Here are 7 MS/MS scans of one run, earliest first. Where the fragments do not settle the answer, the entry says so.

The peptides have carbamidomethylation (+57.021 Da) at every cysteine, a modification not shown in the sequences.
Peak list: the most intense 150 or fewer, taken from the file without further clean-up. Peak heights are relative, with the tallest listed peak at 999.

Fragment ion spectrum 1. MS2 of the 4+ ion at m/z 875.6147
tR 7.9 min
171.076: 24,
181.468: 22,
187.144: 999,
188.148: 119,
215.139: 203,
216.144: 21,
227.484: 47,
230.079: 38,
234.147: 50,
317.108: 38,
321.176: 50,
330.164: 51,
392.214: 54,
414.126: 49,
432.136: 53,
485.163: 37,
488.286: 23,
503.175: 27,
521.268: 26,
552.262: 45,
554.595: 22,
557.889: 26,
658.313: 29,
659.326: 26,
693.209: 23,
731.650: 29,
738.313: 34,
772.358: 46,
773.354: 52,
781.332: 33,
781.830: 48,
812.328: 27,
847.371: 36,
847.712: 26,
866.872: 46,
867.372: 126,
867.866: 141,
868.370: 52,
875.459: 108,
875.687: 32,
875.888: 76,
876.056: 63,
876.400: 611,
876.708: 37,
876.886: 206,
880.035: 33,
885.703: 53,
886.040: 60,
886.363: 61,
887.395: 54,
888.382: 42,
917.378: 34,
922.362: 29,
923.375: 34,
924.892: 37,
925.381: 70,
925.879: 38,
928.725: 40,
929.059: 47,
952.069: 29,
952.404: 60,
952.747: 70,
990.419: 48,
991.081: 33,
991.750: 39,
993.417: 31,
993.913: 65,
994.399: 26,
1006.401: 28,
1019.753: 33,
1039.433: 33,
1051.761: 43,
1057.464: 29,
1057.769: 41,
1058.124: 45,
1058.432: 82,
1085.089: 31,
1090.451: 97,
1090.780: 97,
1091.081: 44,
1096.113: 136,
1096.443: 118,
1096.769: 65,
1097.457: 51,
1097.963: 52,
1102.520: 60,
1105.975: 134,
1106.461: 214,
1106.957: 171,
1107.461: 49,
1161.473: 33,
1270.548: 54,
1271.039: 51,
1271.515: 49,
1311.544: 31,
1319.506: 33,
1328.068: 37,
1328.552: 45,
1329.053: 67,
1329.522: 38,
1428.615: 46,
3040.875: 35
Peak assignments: [(234.147, "y2 +SK"), (321.176, "y3 +S"), (392.214, "y4 +A"), (521.268, "y5 +E"), (658.313, "y6 +H"), (772.358, "y7 +N"), (887.395, "y8 +D"), (1102.520, "y10 +SK"), (781.332, "y14^2+"), (867.372, "y16^2+ +GD"), (924.892, "y17^2+ +N(deam)"), (993.417, "y18^2+ +H"), (1057.464, "y19^2+ +Q"), (1105.975, "y20^2+ +P"), (1270.548, "y23^2+ +SNQ"), (847.371, "y23^3+"), (1328.068, "y24^2+ +D"), (885.703, "y24^3+"), (952.069, "y26^3+ +AQ"), (990.419, "y27^3+ +D"), (215.139, "b2 +TL"), (1161.473, "y21-17^2+"), (1319.506, "y24-17^2+"), (1271.515, "b13-17"), (187.144, "a2"), (230.079, "int(DN)"), (188.148, "a2 isotope"), (216.144, "b2 isotope"), (781.830, "y14^2+ isotope"), (847.712, "y23^3+ isotope"), (886.040, "y24^3+ isotope"), (952.404, "y26^3+ isotope"), (993.913, "y18^2+ isotope"), (1271.039, "y23^2+ isotope")]
Plausible peptides: {"TLNGGSDAQDSNQPQHN(deam)GDSNEESKDNHEASSK with an M+1 precursor": 0.50, "TLNGGSDAQDSNQPQHNGDSN(deam)EESKDNHEASSK with an M+1 precursor": 0.35}

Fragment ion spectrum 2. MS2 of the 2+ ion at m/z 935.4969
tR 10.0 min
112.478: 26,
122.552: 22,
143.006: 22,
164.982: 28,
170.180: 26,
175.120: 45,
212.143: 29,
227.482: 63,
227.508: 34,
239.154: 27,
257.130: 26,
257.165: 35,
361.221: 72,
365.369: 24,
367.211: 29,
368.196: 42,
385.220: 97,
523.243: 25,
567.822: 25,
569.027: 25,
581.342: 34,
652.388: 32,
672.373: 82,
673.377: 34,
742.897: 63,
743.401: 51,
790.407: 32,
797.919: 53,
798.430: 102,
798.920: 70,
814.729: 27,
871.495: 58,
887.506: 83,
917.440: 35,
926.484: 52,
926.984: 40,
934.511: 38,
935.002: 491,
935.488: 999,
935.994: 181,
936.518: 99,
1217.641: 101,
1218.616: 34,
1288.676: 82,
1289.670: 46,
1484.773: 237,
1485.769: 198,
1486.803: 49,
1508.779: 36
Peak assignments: [(175.120, "y1 +R"), (361.221, "y3 +VS"), (672.373, "y6 +PVD"), (887.506, "y8 +SK"), (1217.641, "y12"), (1288.676, "y13 +A"), (1484.773, "y15 +PV"), (742.897, "y15^2+"), (257.165, "b2 +KQ"), (385.220, "b3 +Q"), (581.342, "b5 +PV"), (652.388, "b6 +A"), (1508.779, "b15"), (797.919, "y16-18^2+"), (239.154, "b2-18"), (367.211, "b3-18"), (368.196, "b3-17"), (926.484, "prec-17^2+"), (935.002, "prec^2+"), (673.377, "y6 isotope"), (743.401, "y15^2+ isotope"), (926.984, "prec-17^2+ isotope"), (1289.670, "y13 isotope"), (1485.769, "y15 isotope")]
Plausible peptides: {"KQQPVAGSADSKPVDVSR with an M+1 precursor": 0.90}

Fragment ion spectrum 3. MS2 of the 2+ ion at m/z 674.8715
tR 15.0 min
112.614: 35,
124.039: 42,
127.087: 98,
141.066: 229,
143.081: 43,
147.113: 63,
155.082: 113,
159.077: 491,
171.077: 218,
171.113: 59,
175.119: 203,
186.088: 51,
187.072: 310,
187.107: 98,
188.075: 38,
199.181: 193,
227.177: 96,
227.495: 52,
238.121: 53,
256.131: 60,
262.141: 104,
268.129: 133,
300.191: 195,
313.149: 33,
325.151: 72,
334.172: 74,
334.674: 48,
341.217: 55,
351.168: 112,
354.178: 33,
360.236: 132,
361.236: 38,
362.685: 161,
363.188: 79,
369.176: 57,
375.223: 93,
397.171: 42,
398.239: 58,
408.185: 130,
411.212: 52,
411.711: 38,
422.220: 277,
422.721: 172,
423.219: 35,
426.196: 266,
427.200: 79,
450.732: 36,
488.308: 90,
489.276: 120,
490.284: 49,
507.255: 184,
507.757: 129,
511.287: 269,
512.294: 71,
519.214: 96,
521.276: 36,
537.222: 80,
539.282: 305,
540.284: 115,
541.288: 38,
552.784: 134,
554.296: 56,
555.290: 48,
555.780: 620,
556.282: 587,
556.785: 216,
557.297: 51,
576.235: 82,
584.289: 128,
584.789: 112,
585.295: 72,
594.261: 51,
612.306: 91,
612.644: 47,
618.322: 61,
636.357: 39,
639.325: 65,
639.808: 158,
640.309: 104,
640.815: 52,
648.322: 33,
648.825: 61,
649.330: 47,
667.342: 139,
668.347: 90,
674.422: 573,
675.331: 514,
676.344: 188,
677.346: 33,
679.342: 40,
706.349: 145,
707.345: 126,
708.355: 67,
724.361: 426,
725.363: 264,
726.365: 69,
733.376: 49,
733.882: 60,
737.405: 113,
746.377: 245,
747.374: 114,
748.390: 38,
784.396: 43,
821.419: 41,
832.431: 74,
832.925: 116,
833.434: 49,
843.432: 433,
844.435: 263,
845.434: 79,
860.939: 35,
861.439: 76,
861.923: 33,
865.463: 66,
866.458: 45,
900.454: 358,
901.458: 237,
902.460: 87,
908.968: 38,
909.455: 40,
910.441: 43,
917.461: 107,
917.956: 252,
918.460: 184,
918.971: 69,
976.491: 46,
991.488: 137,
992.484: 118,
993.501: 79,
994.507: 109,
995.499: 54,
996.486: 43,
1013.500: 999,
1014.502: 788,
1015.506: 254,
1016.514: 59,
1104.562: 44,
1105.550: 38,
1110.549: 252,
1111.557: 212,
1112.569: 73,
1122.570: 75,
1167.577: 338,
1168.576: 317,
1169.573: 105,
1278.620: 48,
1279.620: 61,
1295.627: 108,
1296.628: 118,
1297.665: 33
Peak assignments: [(147.113, "y1 +K"), (636.357, "y6"), (737.405, "y7 +T"), (865.463, "y8 +Q"), (994.507, "y9 +Q(deam)"), (1122.570, "y10 +Q"), (618.322, "y11^2+ +L"), (227.177, "b2 +LL"), (976.491, "y9-18"), (1104.562, "y10-18"), (1105.550, "y10-17"), (552.784, "y10-18^2+"), (199.181, "a2"), (866.458, "y8 isotope")]
Plausible peptides: {"LLQQ(deam)QTTTTSVK": 0.80}

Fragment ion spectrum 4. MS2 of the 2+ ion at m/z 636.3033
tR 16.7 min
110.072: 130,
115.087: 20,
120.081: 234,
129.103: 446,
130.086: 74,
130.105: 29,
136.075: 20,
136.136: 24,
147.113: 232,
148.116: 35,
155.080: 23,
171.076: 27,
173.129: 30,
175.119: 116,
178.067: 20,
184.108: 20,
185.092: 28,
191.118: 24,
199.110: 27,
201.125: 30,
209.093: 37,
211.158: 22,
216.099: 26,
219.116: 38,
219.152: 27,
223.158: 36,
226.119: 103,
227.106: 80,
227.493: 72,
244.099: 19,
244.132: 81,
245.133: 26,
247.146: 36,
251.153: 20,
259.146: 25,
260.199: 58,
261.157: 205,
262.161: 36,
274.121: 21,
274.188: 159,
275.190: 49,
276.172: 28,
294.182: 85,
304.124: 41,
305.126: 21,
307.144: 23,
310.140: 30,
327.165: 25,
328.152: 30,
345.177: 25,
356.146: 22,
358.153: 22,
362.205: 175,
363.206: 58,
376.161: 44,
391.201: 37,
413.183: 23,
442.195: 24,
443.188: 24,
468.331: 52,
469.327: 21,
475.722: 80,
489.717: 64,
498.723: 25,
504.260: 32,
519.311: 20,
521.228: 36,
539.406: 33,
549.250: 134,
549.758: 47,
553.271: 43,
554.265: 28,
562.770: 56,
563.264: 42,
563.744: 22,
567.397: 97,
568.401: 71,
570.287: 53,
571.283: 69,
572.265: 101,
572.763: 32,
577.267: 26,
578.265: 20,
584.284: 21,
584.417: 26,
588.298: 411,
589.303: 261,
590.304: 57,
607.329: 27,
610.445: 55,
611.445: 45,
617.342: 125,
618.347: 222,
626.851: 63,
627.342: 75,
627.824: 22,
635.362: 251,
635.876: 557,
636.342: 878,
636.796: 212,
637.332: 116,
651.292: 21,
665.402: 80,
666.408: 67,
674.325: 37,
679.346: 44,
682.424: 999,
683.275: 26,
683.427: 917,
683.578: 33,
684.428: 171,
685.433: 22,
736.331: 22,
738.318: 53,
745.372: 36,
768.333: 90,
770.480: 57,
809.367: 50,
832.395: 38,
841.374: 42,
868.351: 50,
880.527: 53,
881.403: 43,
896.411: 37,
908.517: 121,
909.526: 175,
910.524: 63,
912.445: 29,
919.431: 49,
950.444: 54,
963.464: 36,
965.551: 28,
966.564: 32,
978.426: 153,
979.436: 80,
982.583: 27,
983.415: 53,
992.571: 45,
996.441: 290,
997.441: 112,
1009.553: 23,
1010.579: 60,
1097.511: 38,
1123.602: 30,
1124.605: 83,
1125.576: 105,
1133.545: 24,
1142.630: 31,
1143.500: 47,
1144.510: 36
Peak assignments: [(147.113, "y1 +K"), (294.182, "y2 +F"), (768.333, "y6"), (881.403, "y7 +L"), (996.441, "y8 +D"), (498.723, "y8^2+"), (562.770, "y9^2+ +K"), (276.172, "b2 +FK"), (391.201, "b3 +D"), (841.374, "b7"), (978.426, "b8 +H"), (489.717, "b8^2+"), (563.264, "b9^2+ +F"), (129.103, "y1-18"), (130.086, "y1-17"), (376.161, "y6-17^2+"), (554.265, "y9-17^2+"), (259.146, "b2-17"), (110.072, "imm. H"), (120.081, "imm. F"), (130.105, "y1-18 isotope"), (148.116, "y1 isotope"), (979.436, "b8 isotope"), (997.441, "y8 isotope")]
Plausible peptides: {"FKDLGEEHFK with a sodium ion in place of a proton (+21.982 Da) (unlocalised)": 0.90}

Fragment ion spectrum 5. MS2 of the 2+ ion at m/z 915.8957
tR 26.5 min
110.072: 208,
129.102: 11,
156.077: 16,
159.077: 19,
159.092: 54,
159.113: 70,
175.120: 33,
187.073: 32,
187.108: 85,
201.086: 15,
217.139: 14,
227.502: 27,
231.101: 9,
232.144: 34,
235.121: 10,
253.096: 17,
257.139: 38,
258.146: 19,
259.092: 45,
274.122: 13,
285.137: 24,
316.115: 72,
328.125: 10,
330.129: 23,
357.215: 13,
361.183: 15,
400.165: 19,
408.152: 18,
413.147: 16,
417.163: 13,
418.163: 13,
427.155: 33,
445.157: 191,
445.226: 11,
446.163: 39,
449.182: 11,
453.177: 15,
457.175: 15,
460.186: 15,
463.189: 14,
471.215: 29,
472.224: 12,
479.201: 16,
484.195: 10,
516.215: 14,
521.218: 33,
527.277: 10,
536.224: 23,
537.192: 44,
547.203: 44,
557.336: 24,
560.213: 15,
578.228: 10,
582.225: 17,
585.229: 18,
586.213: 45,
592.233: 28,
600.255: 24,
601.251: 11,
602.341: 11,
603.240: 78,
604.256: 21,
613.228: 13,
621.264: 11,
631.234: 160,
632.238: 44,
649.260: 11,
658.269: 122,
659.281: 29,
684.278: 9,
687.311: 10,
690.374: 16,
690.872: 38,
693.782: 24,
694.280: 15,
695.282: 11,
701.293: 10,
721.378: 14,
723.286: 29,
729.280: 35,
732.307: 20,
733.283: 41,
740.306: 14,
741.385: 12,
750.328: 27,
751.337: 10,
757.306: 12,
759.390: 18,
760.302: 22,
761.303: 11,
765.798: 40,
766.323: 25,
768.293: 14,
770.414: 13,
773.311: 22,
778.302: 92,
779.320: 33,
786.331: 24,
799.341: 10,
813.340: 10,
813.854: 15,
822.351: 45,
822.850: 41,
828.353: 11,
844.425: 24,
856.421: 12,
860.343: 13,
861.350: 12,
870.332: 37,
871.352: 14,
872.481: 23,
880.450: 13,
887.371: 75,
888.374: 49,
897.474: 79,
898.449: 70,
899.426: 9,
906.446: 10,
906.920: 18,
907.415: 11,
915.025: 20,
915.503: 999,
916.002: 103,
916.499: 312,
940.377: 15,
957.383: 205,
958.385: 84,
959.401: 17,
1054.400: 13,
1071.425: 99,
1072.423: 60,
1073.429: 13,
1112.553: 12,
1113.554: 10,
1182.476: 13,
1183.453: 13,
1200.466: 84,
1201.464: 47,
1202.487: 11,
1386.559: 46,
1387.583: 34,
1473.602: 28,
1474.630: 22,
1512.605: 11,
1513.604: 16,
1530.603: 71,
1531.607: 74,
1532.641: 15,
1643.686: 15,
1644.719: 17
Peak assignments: [(175.120, "y1 +R"), (232.144, "y2 +G"), (361.183, "y3 +E"), (521.218, "y4 +C"), (658.269, "y5 +H"), (773.311, "y6 +D"), (860.343, "y7 +S"), (957.383, "y8 +P"), (479.201, "y8^2+"), (1071.425, "y9 +N"), (536.224, "y9^2+"), (1200.466, "y10 +E"), (1386.559, "y11 +W"), (693.782, "y11^2+"), (1473.602, "y12 +S"), (1530.603, "y13 +G"), (765.798, "y13^2+"), (1643.686, "y14 +I"), (822.351, "y14^2+"), (187.108, "b2 +SV"), (357.215, "b4 +IG"), (828.353, "b15^2+"), (940.377, "y8-17"), (1054.400, "y9-17"), (1182.476, "y10-18"), (1183.453, "y10-17"), (592.233, "y10-17^2+"), (1512.605, "y13-18"), (1513.604, "y13-17"), (757.306, "y13-17^2+"), (813.340, "y14-18^2+"), (159.113, "a2"), (258.146, "int(IGS)"), (460.186, "int(GSWE)"), (110.072, "imm. H"), (159.092, "imm. W"), (694.280, "y11^2+ isotope"), (822.850, "y14^2+ isotope"), (861.350, "y7 isotope"), (958.385, "y8 isotope"), (1072.423, "y9 isotope"), (1073.429, "y9 2nd isotope"), (1201.464, "y10 isotope"), (1531.607, "y13 isotope")]
Plausible peptides: {"SVIGSWENPSDHCEGR with an M+1 precursor": 0.99}

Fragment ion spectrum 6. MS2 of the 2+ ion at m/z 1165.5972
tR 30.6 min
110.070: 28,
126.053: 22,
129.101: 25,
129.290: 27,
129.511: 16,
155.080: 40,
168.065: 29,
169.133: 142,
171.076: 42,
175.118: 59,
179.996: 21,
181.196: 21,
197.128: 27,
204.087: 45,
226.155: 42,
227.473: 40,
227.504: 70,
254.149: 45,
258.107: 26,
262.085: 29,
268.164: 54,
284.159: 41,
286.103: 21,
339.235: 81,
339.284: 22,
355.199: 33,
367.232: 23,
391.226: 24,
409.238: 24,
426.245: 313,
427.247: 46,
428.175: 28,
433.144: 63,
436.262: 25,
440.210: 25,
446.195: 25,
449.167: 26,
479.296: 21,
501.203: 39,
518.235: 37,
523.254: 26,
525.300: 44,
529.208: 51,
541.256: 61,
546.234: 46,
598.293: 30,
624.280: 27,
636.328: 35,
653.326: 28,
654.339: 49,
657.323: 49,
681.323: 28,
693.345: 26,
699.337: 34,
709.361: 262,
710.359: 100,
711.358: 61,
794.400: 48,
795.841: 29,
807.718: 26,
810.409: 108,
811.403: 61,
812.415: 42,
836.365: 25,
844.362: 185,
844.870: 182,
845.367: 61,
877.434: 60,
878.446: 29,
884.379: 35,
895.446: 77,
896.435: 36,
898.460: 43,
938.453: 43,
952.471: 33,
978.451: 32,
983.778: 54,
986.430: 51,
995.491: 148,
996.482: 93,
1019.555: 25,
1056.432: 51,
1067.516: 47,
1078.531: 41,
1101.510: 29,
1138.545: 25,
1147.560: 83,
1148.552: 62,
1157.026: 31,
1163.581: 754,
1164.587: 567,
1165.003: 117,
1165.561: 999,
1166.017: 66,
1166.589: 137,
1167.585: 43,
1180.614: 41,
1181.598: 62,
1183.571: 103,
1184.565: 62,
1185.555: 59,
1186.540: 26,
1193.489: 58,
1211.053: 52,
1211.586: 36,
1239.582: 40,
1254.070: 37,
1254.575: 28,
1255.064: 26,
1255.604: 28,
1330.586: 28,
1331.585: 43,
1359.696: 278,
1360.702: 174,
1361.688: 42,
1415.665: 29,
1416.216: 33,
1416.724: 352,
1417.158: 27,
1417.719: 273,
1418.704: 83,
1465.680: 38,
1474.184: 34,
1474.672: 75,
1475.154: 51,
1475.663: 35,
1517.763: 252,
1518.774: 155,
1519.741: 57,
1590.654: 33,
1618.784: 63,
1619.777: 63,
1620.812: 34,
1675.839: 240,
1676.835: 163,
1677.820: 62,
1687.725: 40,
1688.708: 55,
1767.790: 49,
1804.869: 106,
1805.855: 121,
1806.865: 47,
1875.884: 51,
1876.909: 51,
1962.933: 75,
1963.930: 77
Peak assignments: [(175.118, "y1 +R"), (426.245, "y4 +PGP"), (709.361, "y7 +PGE"), (810.409, "y8 +T"), (938.453, "y9 +Q"), (995.491, "y10 +G"), (1163.581, "y12 +PA"), (1359.696, "y14 +PV"), (1416.724, "y15 +G"), (1517.763, "y16 +T"), (1618.784, "y17 +T"), (1675.839, "y18 +G"), (1804.869, "y19 +E"), (1875.884, "y20 +A"), (1962.933, "y21 +S"), (268.164, "b3 +LGP"), (367.232, "b4 +V"), (525.300, "b6 +SA"), (654.339, "b7 +E"), (1067.516, "b12"), (1519.741, "b17"), (1620.812, "b18 +T"), (978.451, "y10-17"), (636.328, "b7-18"), (693.345, "b8-18"), (794.400, "b9-18"), (895.446, "b10-18"), (952.471, "b11-18"), (339.235, "a4"), (155.080, "int(GP)"), (169.133, "int(PV-28)"), (197.128, "int(PV)"), (254.149, "int(GPV)"), (258.107, "int(AEG)"), (284.159, "int(PVS)"), (355.199, "int(PVSA)"), (541.256, "int(PVSAEG)"), (427.247, "y4 isotope"), (710.359, "y7 isotope"), (711.358, "y7 2nd isotope"), (1164.587, "y12 isotope"), (1360.702, "y14 isotope"), (1417.719, "y15 isotope"), (1518.774, "y16 isotope"), (1619.777, "y17 isotope"), (1676.835, "y18 isotope"), (1963.930, "y21 isotope")]
Plausible peptides: {"LGPVSAEGTTGPVPAGQTPGEPGPR with an M+1 precursor": 0.99}

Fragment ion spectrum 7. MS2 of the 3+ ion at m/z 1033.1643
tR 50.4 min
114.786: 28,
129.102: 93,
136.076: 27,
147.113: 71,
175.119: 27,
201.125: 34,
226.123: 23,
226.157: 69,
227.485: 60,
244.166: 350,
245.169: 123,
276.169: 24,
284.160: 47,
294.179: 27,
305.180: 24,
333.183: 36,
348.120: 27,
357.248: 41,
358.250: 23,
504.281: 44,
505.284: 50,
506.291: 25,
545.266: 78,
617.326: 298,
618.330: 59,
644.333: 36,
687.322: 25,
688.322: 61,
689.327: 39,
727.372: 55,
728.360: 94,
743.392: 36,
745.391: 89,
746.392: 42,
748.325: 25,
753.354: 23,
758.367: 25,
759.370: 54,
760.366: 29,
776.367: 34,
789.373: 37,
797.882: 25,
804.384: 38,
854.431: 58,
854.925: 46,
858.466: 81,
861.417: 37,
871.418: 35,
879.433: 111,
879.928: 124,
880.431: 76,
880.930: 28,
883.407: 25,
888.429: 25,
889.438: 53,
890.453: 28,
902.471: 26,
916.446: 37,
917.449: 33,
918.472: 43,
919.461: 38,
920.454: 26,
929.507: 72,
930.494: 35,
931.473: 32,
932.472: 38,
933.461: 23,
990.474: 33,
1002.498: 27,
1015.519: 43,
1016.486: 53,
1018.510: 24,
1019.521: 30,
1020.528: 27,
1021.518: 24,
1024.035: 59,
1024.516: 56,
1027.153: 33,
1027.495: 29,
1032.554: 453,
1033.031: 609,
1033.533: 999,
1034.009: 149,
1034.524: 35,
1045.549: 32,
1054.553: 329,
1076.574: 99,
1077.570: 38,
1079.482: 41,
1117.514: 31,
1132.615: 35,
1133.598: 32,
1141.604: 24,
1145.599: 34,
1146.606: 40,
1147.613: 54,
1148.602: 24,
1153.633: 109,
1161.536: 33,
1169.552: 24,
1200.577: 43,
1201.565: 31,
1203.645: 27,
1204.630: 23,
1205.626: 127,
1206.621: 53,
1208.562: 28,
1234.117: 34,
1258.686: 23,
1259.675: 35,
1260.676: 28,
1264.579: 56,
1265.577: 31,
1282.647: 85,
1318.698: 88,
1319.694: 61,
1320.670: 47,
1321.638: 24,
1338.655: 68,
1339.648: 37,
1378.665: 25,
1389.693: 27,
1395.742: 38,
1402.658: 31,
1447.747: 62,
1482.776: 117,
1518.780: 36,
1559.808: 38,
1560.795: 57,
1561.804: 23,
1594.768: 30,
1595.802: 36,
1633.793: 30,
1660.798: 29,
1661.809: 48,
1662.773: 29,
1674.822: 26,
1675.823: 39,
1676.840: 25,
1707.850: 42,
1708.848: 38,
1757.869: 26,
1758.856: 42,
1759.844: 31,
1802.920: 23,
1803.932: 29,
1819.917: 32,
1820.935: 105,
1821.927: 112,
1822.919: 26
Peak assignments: [(175.119, "y1 +R"), (276.169, "y2 +T"), (333.183, "y3 +G"), (688.322, "y6 +PEE"), (759.370, "y7 +A"), (1117.514, "y10 +TQE"), (1264.579, "y11 +F"), (1660.798, "y14 +PWI"), (1757.869, "y15 +P"), (879.433, "y15^2+"), (776.367, "b8"), (889.438, "b9 +L"), (1338.655, "b13"), (916.446, "b17^2+"), (1378.665, "y25-17^2+"), (758.367, "b8-18"), (1321.638, "b13-17"), (136.076, "imm. Y"), (689.327, "y6 isotope"), (879.928, "y15^2+ isotope"), (880.431, "y15^2+ 2nd isotope"), (880.930, "y15^2+ 3rd isotope"), (1265.577, "y11 isotope"), (1339.648, "b13 isotope"), (1661.809, "y14 isotope")]
Plausible peptides: {"HANPPATSLYATNPPWIFTQEAPEEGTR with an M+2 precursor": 0.70, "HANPPATSLYATN(deam)PPWIFTQEAPEEGTR with an M+1 precursor": 0.20}
The 1 Da shift has two readings: isotope or deamidation.

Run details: Organism of origin: Bos taurus. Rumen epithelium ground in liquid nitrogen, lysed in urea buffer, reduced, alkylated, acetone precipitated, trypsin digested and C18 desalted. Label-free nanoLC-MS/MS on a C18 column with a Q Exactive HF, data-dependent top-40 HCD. Conditions of this sample: strain: Holstein; material: rumen epithelium. Proteins were proteolysed with trypsin. Instrument used: Q Exactive HF. Fragmentation used: HCD.